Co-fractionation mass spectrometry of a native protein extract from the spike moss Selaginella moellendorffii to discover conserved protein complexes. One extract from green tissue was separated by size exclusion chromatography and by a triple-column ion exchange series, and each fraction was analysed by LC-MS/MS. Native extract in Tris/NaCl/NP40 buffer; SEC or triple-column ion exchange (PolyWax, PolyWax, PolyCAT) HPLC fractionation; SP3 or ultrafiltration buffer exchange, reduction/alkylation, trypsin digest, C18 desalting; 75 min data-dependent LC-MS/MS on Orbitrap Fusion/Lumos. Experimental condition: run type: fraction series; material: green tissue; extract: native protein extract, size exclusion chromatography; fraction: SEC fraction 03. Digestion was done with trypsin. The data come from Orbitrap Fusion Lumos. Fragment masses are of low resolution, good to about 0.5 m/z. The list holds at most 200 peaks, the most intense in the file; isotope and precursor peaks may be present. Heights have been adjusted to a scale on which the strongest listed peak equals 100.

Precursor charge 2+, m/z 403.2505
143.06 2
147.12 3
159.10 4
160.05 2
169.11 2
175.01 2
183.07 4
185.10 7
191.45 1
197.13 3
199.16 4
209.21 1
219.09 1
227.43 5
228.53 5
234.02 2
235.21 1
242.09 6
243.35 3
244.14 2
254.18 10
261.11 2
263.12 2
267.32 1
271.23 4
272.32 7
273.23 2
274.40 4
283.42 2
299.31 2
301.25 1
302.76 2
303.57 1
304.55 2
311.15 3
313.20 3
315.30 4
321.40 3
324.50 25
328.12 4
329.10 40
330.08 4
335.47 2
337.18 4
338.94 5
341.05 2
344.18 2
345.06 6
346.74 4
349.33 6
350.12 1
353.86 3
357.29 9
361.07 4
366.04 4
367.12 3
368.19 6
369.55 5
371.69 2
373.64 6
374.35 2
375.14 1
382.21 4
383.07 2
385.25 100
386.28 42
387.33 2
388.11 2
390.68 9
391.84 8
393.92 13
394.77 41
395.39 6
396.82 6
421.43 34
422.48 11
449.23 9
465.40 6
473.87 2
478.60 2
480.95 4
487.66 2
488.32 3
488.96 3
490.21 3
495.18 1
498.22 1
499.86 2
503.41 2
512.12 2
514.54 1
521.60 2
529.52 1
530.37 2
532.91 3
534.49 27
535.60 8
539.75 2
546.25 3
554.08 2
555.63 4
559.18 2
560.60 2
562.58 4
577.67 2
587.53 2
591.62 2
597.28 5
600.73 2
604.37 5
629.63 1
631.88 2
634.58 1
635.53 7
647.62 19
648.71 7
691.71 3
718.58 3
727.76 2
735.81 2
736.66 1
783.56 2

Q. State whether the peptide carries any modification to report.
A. No, none to report.

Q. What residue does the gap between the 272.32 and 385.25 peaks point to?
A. Peak-to-peak difference 112.93; matches leucine or isoleucine (L/I), residue mass 113.08.

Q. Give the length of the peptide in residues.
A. 7 residues.

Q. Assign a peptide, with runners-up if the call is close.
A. ASLLFVR
P(correct): 90%

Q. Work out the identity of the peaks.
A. 274.40 -> y2, 421.43 -> y3, 534.49 -> y4, 647.62 -> y5, 324.50 -> y5^2, 272.32 -> b3, 385.25 -> b4, 254.18 -> b3-H2O, 357.29 -> a4, 422.48 -> y3 iso1, 535.60 -> y4 iso1, 648.71 -> y5 iso1

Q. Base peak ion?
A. The peak at m/z 385.25 is b4: the first 4 residues (ASLL), charge 1+.

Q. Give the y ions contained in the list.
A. y2, y3, y4 and y5.